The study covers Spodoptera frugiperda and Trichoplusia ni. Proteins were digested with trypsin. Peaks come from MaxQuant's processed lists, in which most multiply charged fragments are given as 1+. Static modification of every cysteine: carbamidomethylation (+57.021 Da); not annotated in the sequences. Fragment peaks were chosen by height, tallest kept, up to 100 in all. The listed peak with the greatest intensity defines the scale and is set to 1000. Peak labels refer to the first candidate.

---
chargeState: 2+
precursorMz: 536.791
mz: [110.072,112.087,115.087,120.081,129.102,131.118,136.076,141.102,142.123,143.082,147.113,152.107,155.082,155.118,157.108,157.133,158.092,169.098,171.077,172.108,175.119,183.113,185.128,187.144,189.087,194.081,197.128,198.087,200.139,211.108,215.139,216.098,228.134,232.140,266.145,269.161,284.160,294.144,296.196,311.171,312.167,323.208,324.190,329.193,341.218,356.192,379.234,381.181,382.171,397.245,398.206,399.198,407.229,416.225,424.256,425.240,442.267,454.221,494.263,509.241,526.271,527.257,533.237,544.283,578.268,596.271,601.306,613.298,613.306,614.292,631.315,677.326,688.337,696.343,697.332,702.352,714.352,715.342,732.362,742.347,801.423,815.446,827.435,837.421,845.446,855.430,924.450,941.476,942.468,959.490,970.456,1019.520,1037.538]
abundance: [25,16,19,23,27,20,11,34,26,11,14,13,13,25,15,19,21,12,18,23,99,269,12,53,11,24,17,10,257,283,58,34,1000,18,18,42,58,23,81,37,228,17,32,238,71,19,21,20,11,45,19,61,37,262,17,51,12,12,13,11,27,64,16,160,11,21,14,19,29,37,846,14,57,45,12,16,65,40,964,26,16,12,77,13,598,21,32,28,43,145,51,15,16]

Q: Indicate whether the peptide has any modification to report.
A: No, there is none to report.

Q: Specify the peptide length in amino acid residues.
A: Residue count: 10.

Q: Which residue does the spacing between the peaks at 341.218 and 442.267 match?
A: The gap comes to 101.049. The residue that fits is threonine (T), residue mass 101.048.

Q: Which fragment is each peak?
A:
y1 175.119
y2 232.140
y3 329.193
y4 416.225
y5 544.283
y6 631.315
y7 732.362
y8 845.446
y9 959.490
b2 228.134
b3 341.218
b4 442.267
y1-18 157.108
y1-17 158.092
y3-17 312.167
y4-17 399.198
y5-18 526.271
y5-17 527.257
y6-18 613.306
y6-17 614.292
y7-18 714.352
y7-17 715.342
y8-18 827.435
y9-18 941.476
y9-17 942.468
b2-17 211.108
b3-18 323.208
b3-17 324.190
b4-18 424.256
b4-17 425.240
a2 200.139
internal PG 155.082
internal TS-18 171.077
internal LT-28 187.144
internal TS 189.087
internal LT-18 197.128
internal SQ-18 198.087
internal LT 215.139
internal SQ 216.098
immonium R-17 112.087

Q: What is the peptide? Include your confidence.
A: LNLTSQSPGR
Estimated probability: 99%